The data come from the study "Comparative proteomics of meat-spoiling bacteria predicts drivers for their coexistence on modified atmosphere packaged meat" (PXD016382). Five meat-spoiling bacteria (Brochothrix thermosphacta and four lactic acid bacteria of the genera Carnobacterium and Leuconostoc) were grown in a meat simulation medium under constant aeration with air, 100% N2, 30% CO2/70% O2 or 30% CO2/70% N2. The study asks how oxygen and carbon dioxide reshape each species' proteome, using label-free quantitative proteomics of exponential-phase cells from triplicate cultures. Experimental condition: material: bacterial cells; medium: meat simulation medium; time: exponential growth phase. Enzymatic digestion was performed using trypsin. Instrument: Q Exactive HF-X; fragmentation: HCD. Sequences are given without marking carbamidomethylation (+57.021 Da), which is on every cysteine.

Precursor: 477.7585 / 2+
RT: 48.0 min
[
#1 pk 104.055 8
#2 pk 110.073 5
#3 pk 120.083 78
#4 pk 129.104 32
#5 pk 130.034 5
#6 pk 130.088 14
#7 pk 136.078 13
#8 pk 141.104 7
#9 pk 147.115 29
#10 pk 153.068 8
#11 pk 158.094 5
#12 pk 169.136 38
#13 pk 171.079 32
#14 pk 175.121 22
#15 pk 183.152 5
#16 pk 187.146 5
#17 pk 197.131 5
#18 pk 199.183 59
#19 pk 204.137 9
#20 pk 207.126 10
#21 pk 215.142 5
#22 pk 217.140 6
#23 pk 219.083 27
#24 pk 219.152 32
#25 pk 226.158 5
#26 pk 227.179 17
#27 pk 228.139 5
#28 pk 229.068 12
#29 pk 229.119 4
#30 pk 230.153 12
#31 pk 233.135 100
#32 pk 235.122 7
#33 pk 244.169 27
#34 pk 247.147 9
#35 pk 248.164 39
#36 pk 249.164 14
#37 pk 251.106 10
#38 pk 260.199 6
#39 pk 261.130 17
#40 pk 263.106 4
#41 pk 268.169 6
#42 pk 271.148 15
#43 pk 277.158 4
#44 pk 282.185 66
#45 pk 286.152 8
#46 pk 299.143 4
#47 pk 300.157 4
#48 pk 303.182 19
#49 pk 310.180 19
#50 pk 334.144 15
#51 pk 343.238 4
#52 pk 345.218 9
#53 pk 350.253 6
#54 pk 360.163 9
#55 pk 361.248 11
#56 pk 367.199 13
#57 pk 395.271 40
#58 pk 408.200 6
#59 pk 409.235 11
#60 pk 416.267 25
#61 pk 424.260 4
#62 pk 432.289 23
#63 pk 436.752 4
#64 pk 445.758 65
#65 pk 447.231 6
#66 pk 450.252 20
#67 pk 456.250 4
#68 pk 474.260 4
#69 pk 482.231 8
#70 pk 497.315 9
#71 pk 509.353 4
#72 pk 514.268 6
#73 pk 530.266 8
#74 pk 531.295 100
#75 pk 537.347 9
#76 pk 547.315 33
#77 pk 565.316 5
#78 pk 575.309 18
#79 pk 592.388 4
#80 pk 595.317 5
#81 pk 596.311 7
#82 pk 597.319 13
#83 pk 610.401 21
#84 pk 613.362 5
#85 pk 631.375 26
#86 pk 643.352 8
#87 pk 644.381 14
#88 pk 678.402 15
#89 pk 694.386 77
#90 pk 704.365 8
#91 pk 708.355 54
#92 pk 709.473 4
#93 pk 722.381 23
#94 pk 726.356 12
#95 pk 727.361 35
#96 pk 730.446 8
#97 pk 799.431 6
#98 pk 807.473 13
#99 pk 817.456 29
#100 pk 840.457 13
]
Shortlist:
1) M(ox)LFDALTK (confidence 0.99)
Intensity explained: 34%
Bonds covered: 7 of 7
Observed mass: 953.502 Da
Order not shown by the fragments: none
Peak assignments: 233.135 (a2); 120.083 (imm. F); 694.386 (y6); 445.758 (prec-CH4SO++); 248.164 (y2); 547.315 (y5); 129.104 (y1-H2O); 147.115 (y1); 432.289 (y4); 261.130 (b2); 334.144 (internal-FDA); 130.088 (y1-NH3); 807.473 (y7); 230.153 (y2-H2O); 361.248 (y3); 104.055 (imm. M); 530.266 (b5-CH4SO); 643.352 (b6-CH4SO); 408.200 (b3); 447.231 (internal-LFDA); 197.131 (b2-CH4SO); 343.238 (y3-H2O)
Likely co-fragmented peptide: TKLPGLVFTETPK (3+, m/z 477.62): 244.169 (y2); 345.218 (y3); 474.260 (y4); 497.315 (b5); 575.309 (y5); 610.401 (b6); 709.473 (b7); 722.381 (y6)